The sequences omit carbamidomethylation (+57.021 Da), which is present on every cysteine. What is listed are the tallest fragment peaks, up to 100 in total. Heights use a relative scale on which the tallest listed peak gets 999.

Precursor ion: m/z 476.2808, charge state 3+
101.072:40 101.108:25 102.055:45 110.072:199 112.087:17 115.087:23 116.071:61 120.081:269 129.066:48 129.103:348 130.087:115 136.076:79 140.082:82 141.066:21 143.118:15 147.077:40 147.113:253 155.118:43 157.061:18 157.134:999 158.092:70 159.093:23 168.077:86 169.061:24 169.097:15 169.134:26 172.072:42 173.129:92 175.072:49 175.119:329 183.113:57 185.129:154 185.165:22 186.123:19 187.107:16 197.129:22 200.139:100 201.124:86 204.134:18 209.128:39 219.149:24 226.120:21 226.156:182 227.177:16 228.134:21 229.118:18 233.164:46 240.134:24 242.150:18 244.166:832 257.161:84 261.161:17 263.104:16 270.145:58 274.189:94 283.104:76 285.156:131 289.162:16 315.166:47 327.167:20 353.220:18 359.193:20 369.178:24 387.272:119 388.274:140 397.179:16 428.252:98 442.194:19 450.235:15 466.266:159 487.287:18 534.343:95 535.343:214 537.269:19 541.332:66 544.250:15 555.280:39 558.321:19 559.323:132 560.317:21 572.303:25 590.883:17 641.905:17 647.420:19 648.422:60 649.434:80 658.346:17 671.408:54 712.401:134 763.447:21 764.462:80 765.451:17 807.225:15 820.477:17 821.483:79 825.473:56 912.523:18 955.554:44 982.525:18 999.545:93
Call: AISSLGNLLAKDPK
Conf.: very strong, 99%
Formula: C63H111N17O20 | Calculated mass: 1425.8191 Da | Explained intensity: 42% | Bond coverage: 8 of 13 | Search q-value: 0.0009 | Observed mass: 1425.821 Da | Residues the ladder does not order: A1-I2, G6-L8, K11-D12
Peak labels: {"immonium K": 101.11, "y1-H2O": 129.10, "y1-NH3": 130.09, "y1": 147.11, "a2": 157.13, "b2": 185.13, "y2-H2O": 226.16, "y2": 244.17, "internal-LGN": 285.16, "internal-AKD": 315.17, "b4": 359.19, "internal-LAKD": 428.25, "y4": 487.29, "y5": 558.32, "y6": 671.41, "y9": 955.55}

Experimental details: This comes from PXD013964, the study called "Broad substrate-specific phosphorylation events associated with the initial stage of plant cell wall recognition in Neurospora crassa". The sample material stems from Neurospora crassa. Sample conditions: strain: FGSC 2489; genotype: wild type; medium: Vogel's salts, pre-grown on 2% sucrose; treatment: D-galacturonic acid + L-rhamnose; dose: 1 mM each; time: 2 minute. The protease used was trypsin. Instrument used: Q Exactive.